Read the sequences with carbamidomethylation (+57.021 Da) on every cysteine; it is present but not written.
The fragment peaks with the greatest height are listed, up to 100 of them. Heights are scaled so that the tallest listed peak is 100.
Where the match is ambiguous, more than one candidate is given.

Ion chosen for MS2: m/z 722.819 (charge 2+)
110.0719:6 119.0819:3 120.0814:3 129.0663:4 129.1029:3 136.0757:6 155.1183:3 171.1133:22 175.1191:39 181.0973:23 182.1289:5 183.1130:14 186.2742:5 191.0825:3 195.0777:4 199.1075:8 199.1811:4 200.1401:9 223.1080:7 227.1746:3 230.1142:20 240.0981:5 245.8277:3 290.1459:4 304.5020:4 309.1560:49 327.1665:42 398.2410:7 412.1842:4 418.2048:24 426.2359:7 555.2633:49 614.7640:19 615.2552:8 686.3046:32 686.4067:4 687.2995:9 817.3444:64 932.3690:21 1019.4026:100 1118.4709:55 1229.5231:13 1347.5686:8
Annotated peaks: y(1) = 175.1191 | y(2) = 290.1459 | y(3) = 418.2048 | y(4) = 555.2633 | y(5) = 686.3046 | y(6) = 817.3444 | y(7) = 932.3690 | y(8) = 1019.4026 | y(9) = 1118.4709 | y(11) = 1347.5686 | b(2) = 199.1075 | b(3) = 327.1665 | b(4) = 426.2359 | y(10)-H2O^2 = 614.7640 | y(10)-NH3^2 = 615.2552 | b(2)-H2O = 181.0973 | b(3)-H2O = 309.1560 | a(2) = 171.1133 | a(4) = 398.2410 | internal TQ = 230.1142 | Imm-H = 110.0719
Plausible peptides:
1. PTQVSDMMHQDR | 99%
Explained intensity: 84%
Backbone bonds with an ion: 11 of 11
Protein's organism: Homo sapiens
Measured neutral mass: 1443.623 Da

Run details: The sample is from Homo sapiens. These are HCD spectra.